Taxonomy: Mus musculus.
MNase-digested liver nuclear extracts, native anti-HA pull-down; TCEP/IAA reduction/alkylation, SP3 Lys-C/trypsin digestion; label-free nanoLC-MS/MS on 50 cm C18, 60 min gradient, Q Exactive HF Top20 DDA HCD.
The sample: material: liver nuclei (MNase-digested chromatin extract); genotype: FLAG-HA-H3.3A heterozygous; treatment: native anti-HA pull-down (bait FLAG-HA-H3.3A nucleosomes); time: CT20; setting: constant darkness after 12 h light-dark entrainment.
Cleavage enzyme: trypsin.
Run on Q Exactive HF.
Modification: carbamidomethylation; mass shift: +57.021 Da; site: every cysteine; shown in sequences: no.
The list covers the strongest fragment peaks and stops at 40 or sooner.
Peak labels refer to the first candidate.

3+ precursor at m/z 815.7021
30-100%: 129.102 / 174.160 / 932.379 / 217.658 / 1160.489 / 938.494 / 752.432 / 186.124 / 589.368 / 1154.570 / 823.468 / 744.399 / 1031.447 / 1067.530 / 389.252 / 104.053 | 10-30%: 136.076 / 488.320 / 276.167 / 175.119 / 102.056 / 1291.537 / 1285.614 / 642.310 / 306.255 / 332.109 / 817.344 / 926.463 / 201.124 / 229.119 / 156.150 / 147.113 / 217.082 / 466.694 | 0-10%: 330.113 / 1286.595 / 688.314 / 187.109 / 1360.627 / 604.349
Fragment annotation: 102.056 (Imm-E); 104.053 (Imm-M); 136.076 (Imm-Y); 175.119 (y1); 186.124 (y3-18(2+)); 201.124 (internal TV); 217.082 (internal SE); 229.119 (internal VE); 276.167 (y2); 332.109 (internal SED); 389.252 (y3); 466.694 (b7(2+)); 488.320 (y4); 589.368 (y5); 688.314 (b5); 752.432 (y6); 823.468 (y7); 932.379 (b7); 938.494 (y8); 1031.447 (b8); 1067.530 (y9); 1154.570 (y10); 1160.489 (b9); 1285.614 (y11); 1291.537 (b10)
Best candidate: IRCEEEDVEMSEDAYTVLTR [confident]
Molecular formula: C100H161N27O40S2
Theoretical neutral mass: 2444.0836 Da
Bond coverage: 14 of 19
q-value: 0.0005
Species: Mus musculus
Measured neutral mass: 2444.084 Da